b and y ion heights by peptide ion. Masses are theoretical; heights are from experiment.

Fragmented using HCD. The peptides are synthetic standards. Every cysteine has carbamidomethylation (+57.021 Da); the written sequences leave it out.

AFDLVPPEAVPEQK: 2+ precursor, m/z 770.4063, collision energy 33
147.113 ... 3 = y1; 219.113 ... 10 = b2; 275.171 ... 7 = y2; 334.140 ... 78 = b3; 404.214 ... 1 = y3;
447.224 ... 20 = b4; 449.237 ... 6 = y8 2+; 497.764 ... 19 = y9 2+; 501.267 ... 55 = y4; 546.292 ... 4 = b5;
547.298 ... 1 = y10 2+; 600.335 ... 4 = y5; 661.354 ... 1 = y12 2+; 671.372 ... 4 = y6; 800.415 ... 2 = y7;
897.468 ... 8 = y8; 940.477 ... 1 = b9; 994.520 ... 100 = y9; 1093.589 ... 4 = y10; 1206.673 ... 1 = y11;
1321.700 ... 1 = y12

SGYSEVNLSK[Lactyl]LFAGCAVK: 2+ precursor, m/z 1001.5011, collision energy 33
145.061 ... 7 = b2; 147.113 ... 100 = y1; 246.181 ... 9 = y2; 308.124 ... 22 = b3; 317.218 ... 16 = y3;
395.156 ... 11 = b4; 524.199 ... 17 = b5; 534.270 ... 16 = y5; 843.396 ... 27 = b15 2+; 1685.784 ... 36 = b15

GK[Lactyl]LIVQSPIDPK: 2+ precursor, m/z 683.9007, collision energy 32
147.113 ... 61 = y1; 244.166 ... 51 = y2; 258.145 ... 100 = b2; 356.224 ... 1 = b6 2+; 371.229 ... 59 = b3;
484.313 ... 9 = b4; 498.790 ... 3 = y9 2+; 569.329 ... 17 = y5; 583.381 ... 6 = b5; 655.390 ... 1 = y11 2+;
656.361 ... 18 = y6; 784.420 ... 12 = y7; 798.472 ... 1 = b7; 883.488 ... 13 = y8; 996.572 ... 19 = y9;
1109.656 ... 12 = y10

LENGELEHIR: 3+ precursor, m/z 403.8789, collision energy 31
175.119 ... 100 = y1; 213.135 ... 20 = y3 2+; 243.134 ... 42 = b2; 277.656 ... 3 = y4 2+; 288.203 ... 51 = y2;
334.198 ... 39 = y5 2+; 357.177 ... 4 = b3; 398.719 ... 10 = y6 2+; 414.198 ... 2 = b4; 425.262 ... 68 = y3;
427.230 ... 35 = y7 2+; 484.251 ... 48 = y8 2+; 543.241 ... 1 = b5; 548.773 ... 15 = y9 2+; 554.305 ... 62 = y4;
667.389 ... 59 = y5; 796.431 ... 16 = y6; 853.453 ... 31 = y7; 922.427 ... 1 = b8; 967.496 ... 1 = y8